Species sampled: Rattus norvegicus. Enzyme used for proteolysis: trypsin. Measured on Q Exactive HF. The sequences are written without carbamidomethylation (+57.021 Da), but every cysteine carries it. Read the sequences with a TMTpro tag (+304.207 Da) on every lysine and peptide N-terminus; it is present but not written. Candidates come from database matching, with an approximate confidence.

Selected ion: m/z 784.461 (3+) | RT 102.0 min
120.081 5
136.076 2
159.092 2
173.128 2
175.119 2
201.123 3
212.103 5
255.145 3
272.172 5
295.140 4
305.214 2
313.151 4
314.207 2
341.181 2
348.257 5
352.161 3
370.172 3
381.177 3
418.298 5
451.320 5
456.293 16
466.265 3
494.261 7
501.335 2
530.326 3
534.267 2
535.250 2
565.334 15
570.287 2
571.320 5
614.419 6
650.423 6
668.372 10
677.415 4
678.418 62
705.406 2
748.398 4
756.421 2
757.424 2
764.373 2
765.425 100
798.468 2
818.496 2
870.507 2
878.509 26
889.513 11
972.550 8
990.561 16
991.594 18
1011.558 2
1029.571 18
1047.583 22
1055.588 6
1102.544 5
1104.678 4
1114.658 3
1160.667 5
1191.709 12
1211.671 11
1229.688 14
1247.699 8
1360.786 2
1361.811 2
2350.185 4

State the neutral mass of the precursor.
Evaluating 3 × (m/z − 1.00728) gives 2350.361 Da.

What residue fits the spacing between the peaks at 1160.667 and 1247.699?
Gap: 87.032 | Match: serine (S) | Residue mass: 87.032

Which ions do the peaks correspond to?
173.128	internal-IS-CO
175.119	y1
201.123	internal-IS
212.103	internal-PN
255.145	y2-NH3
272.172	y2
295.140	internal-PNT-H2O
305.214	intact tag
313.151	internal-PNT
314.207	internal-ISL
370.172	internal-PNTG
381.177	internal-PPDA
418.298	b1
456.293	y4
494.261	internal-PPDAI
501.335	b2-CH4SO
565.334	b2
570.287	internal-PNTGIS
571.320	y5
614.419	b3-CH4SO
650.423	a3
668.372	y6
678.418	b3
748.398	y7-NH3
765.425	y7
878.509	y8
889.513	b5
972.550	b6-H2O
990.561	b6
991.594	y9
1029.571	b7-H2O
1047.583	b7
1104.678	y10
1160.667	b8
1191.709	y11
1229.688	b9-H2O
1247.699	b9
1360.786	b10
1361.811	y13

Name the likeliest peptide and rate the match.
LM[Oxidation]IPNTGISLLIPPDAIPR
Certainty: high, 99%
Lower-ranked matches: none in contention